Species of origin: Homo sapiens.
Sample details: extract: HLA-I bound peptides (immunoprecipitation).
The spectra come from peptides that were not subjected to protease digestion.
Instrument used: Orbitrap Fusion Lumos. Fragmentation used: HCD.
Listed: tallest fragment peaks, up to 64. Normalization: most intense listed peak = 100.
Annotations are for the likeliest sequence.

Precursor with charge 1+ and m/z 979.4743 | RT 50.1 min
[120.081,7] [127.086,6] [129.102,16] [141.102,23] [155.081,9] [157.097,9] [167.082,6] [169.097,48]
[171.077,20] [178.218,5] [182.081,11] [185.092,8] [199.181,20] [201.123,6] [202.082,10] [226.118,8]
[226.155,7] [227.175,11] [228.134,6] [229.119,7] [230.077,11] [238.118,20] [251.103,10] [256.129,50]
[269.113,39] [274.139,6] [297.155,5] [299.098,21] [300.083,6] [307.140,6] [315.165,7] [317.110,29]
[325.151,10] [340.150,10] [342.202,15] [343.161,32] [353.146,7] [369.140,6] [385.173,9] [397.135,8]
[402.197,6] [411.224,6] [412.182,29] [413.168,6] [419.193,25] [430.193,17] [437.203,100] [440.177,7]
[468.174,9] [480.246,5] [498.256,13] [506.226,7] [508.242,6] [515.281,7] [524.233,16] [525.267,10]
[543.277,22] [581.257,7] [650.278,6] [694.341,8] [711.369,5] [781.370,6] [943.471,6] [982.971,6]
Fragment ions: 182.081 [y1], 269.113 [y2], 340.150 [y3], 437.203 [y4], 524.233 [y5], 227.175 [b2], 342.202 [b3], 543.277 [b5], 711.369 [b7], 251.103 [y2-18], 419.193 [y4-18], 506.226 [y5-18], 525.267 [b5-18], 694.341 [b7-17], 781.370 [b8-17], 199.181 [a2], 515.281 [a5], 238.118 [int. SPA-18], 256.129 [int. SPA], 299.098 [int. DNS-18], 317.110 [int. DNS], 343.161 [int. LDN], 430.193 [int. LDNS]
Best hit: ILDNSPASY, almost certain, 99%
Molecular formula: C43H66N10O16 | Mass error: +1.2 ppm | Intensity explained: 56% | Cleavages seen: 7 of 8 | Stretches of unproven order: none